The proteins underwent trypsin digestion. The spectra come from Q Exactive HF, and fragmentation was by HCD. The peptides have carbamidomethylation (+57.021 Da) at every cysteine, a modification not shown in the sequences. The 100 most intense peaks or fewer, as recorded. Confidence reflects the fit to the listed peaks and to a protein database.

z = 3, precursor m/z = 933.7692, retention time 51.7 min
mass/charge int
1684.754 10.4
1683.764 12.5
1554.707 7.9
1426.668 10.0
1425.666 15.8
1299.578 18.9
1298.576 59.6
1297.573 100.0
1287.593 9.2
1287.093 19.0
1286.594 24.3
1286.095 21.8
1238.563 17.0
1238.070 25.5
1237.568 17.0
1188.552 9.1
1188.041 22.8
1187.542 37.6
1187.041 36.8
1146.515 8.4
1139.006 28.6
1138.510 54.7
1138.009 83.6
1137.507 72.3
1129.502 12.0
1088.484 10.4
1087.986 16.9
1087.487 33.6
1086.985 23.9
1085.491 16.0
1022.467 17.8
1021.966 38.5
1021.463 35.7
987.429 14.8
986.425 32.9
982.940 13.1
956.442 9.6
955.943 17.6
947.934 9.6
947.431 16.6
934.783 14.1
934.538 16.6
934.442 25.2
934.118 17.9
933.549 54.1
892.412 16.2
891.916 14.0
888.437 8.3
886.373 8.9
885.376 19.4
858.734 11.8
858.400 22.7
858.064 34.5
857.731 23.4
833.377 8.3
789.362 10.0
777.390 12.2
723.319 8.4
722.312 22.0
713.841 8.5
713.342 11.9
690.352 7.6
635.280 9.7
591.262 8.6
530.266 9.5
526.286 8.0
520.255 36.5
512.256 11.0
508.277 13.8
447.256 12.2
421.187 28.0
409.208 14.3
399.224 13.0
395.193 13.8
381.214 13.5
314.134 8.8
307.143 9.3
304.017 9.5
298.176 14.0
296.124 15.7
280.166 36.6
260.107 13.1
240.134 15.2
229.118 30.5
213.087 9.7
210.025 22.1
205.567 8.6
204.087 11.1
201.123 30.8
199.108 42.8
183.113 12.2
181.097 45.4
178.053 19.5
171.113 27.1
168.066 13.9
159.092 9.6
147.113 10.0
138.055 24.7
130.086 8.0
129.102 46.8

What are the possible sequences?
IDPTVTMMQVEEKPDVTYSDVGGCK
Match confidence: 99%

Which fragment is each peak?
y1 147.113 | y2 307.143 | y4 421.187 | y5 520.255 | y6 635.280 | y7 722.312 | y8 885.376 | y9 986.425 | y10 1085.491 | y12 1297.573 | y13 1425.666 | y13²⁺ 713.342 | y14 1554.707 | y15 1683.764 | y16²⁺ 891.916 | y17²⁺ 955.943 | y18²⁺ 1021.463 | y19²⁺ 1086.985 | y20²⁺ 1137.507 | y21²⁺ 1187.041 | y22²⁺ 1237.568 | y23²⁺ 1286.095 | y23³⁺ 857.731 | b2 229.118 | b5 526.286 | y1-H2O 129.102 | y1-NH3 130.086 | y15-H2O²⁺ 833.377 | y17-NH3²⁺ 947.431 | b4-H2O 409.208 | b5-H2O 508.277 | a2 201.123 | a3 298.176 | internal PT-CO 171.113 | internal PT-H2O 181.097 | internal PT 199.108 | internal DP 213.087 | internal MQ 260.107 | internal DPT-H2O 296.124 | internal DPT 314.134 | internal PTVT 399.224 | internal PTVTM 530.266 | y13²⁺ iso1 713.841 | y7 iso1 723.319 | y23³⁺ iso1 858.064 | y23³⁺ iso2 858.400 | y23³⁺ iso3 858.734 | y8 iso1 886.373 | y16²⁺ iso1 892.412 | y17-NH3²⁺ iso1 947.934 | y17²⁺ iso1 956.442 | y9 iso1 987.429 | y18²⁺ iso1 1021.966 | y18²⁺ iso2 1022.467 | y19²⁺ iso1 1087.487 | y19²⁺ iso2 1087.986 | y19²⁺ iso3 1088.484 | y20²⁺ iso1 1138.009 | y20²⁺ iso2 1138.510 | y20²⁺ iso3 1139.006 | y21²⁺ iso1 1187.542 | y21²⁺ iso2 1188.041 | y21²⁺ iso3 1188.552 | y22²⁺ iso1 1238.070 | y22²⁺ iso2 1238.563 | y23²⁺ iso1 1286.594 | y23²⁺ iso2 1287.093 | y23²⁺ iso3 1287.593 | y12 iso1 1298.576 | y12 iso2 1299.578 | y13 iso1 1426.668 | y15 iso1 1684.754